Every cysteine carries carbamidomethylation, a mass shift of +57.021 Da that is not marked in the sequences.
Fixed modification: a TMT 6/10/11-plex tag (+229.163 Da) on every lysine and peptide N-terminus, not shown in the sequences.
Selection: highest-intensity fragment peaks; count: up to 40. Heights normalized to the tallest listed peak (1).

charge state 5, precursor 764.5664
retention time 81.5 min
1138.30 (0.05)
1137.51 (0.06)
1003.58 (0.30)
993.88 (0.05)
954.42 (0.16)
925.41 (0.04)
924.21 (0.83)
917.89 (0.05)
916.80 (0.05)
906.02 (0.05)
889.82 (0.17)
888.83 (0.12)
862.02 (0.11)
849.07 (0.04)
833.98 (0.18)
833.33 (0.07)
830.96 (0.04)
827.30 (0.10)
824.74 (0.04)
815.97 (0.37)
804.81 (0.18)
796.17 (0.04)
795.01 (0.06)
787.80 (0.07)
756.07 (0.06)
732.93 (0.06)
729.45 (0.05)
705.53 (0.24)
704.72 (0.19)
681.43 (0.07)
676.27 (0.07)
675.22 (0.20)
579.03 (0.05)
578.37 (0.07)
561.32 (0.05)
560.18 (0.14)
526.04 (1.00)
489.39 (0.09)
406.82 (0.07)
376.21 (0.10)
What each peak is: 376.21 -> y1+ +K | 489.39 -> y2+ +L | 560.18 -> y3+ +A | 675.22 -> y4+ +D | 406.82 -> y5++ +H | 578.37 -> y8++ +PVF | 704.72 -> y11++ +PGV | 824.74 -> y20+++ | 924.21 -> y23+++ +PEA | 526.04 -> b7++ | 889.82 -> b14++ | 888.83 -> b22+++ | 954.42 -> b24+++ +PV | 561.32 -> y3+ M+1 | 676.27 -> y4+ M+1
Sequence: GCGQRFDPEANSDDACTYHPGVPVFHDALK (fairly high, 90%)
Mods: only the fixed ones | Calculated monoisotopic mass: 3817.7983 Da | Share of listed intensity explained: 58% | Cleavages seen: 11 of 29 | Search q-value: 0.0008 | Source protein: Cysteine and histidine-rich domain-containing protein 1 (Chordc1, Q9D1P4)

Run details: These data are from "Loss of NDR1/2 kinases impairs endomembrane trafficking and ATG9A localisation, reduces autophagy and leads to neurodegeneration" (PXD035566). The sample analysed here came from Mus musculus. Experimental condition: strain: C57BL/6J background; material: hippocampus; time: postnatal day 20; extract: total proteome (phospho-enrichment flow-through), high-pH reversed-phase fraction; tmt mix: 5 control and 5 Ndr1/2 double knockout hippocampi; fraction: high-pH fraction 4. The protein sample was treated with trypsin for digestion. Precursors were fragmented using CID; instrument: Orbitrap Eclipse. Fragment m/z values are accurate only to about 0.5.